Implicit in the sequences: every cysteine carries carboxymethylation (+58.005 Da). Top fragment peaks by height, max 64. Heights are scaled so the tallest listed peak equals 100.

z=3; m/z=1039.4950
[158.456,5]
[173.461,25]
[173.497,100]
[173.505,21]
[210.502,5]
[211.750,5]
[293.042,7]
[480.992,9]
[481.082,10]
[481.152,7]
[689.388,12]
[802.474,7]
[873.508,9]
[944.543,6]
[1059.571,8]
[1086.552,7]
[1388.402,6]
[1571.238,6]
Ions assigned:
689.388	y(6)
802.474	y(7)
873.508	y(8)
944.543	y(9)
1059.571	y(10)
1086.552	y(21)++
Possible peptides:
#1 LSQSGEVDEPASTDQGLDDLDAALSNLEVK (confidence 0.60)
#2 other (confidence 0.40)

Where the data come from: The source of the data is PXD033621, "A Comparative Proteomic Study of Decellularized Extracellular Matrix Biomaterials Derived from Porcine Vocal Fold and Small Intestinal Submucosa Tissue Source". The sample material stems from Sus scrofa. The sample: material: vocal fold; treatment: native (not decellularized). Enzyme used for proteolysis: trypsin. Measured on Orbitrap Fusion.